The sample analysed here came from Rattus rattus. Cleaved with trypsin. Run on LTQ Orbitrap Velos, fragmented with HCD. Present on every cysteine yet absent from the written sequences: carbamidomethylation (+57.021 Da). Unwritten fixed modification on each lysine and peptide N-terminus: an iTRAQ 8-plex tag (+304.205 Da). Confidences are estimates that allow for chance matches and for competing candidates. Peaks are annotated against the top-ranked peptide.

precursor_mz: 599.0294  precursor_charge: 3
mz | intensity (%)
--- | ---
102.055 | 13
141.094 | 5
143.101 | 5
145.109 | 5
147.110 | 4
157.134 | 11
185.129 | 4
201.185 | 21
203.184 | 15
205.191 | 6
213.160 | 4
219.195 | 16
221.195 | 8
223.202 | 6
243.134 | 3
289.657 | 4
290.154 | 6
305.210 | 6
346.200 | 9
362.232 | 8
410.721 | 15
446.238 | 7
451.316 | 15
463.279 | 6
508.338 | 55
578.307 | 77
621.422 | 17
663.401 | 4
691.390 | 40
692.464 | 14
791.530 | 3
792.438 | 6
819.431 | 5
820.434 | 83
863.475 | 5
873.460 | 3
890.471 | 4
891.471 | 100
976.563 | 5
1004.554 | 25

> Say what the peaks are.
y1: 451.316
y2: 508.338
y3: 621.422
y4: 692.464
y5: 791.530
b1: 362.232
b2: 463.279
b3: 578.307
b4: 691.390
b5: 820.434
b6: 891.471
b7: 1004.554
b6-H2O: 873.460
a4: 663.401
a5: 792.438
a6: 863.475
a7: 976.563
int AL-CO: 157.134
int AL: 185.129
int LV: 213.160
int LE: 243.134
imm(E): 102.055
intact tag: 305.210

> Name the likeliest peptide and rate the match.
GTDLEALVAIGK
Posterior probability: 0.99